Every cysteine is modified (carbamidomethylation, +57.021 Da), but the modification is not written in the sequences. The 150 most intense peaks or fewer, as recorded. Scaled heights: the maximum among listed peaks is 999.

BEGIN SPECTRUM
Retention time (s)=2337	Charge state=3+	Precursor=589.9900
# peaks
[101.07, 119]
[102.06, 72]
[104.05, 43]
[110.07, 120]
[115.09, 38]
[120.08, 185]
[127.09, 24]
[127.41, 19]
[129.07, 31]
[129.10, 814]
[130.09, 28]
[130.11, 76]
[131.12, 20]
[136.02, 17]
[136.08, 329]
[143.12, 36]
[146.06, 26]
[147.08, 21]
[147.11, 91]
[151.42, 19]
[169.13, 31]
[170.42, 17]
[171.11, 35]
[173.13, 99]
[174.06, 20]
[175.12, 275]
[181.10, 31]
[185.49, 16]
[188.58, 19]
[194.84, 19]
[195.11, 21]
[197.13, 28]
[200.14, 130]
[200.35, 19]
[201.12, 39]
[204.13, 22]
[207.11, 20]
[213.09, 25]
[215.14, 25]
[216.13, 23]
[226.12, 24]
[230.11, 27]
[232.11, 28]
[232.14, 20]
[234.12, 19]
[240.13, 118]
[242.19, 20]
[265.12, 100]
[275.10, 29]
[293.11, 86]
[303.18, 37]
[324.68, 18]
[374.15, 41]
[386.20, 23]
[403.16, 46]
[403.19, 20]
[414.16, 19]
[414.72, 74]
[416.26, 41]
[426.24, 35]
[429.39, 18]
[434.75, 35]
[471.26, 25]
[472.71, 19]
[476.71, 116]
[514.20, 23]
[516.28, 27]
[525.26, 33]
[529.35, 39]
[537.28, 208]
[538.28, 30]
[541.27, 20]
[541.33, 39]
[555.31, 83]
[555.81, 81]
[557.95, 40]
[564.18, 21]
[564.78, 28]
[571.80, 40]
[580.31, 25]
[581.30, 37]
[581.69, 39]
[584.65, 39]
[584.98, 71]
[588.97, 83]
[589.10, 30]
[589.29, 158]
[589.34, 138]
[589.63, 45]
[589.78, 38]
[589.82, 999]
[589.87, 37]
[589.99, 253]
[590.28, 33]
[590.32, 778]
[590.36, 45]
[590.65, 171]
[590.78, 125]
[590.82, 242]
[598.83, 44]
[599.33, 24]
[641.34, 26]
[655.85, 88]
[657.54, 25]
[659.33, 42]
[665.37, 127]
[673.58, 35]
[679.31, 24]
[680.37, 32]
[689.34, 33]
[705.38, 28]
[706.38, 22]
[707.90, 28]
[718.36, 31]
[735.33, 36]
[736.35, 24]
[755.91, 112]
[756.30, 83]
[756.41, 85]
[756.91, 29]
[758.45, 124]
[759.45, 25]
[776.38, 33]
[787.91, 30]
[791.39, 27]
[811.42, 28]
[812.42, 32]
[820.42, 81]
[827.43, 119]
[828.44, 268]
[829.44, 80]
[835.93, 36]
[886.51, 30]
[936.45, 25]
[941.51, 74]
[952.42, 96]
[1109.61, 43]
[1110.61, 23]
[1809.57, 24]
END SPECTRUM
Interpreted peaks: y1 175.12 | y4 537.28 | y5 665.37 | y6 828.44 | y6 2+ 414.72 | y7 941.51 | y7 2+ 471.26 | y9 1109.61 | y9 2+ 555.31 | y10 2+ 598.83 | y11 2+ 655.85 | y12 2+ 705.38 | y13 2+ 755.91 | y14 2+ 820.42 | b6 659.33 | b8 827.43 | y5-NH3 2+ 324.68 | y6-NH3 811.42 | b2-H2O 240.13 | precursor 3+ 589.99 | Imm-Q 101.07 | Imm-E 102.06 | Imm-F 120.08 | Imm-Y 136.08 | y4 M+1 538.28 | y9 2+ M+1 555.81 | y10 2+ M+1 599.33 | y13 2+ M+1 756.41 | y13 2+ M+2 756.91 | y6 M+1 829.44 | y9 M+1 1110.61
Candidate: KETVNSPAIYKFQSR (confidence 90%)
Modifications: none | Monoisotopic mass: 1766.9315 Da | Precursor mass error: +9.4 ppm | Source protein: Probable U3 small nucleolar RNA-associated protein 11 (UTP11, Q9Y3A2) | Location: 236-250 | Species: Homo sapiens

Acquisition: Sample source (organism): Homo sapiens. Experimental condition: strain: K562; material: nuclear fraction; extract: total protein; method: nanoLC-MS/MS Q Exactive Plus, data-dependent; fraction: unfractionated. Digestion enzyme: trypsin. The spectra were recorded with HCD fragmentation.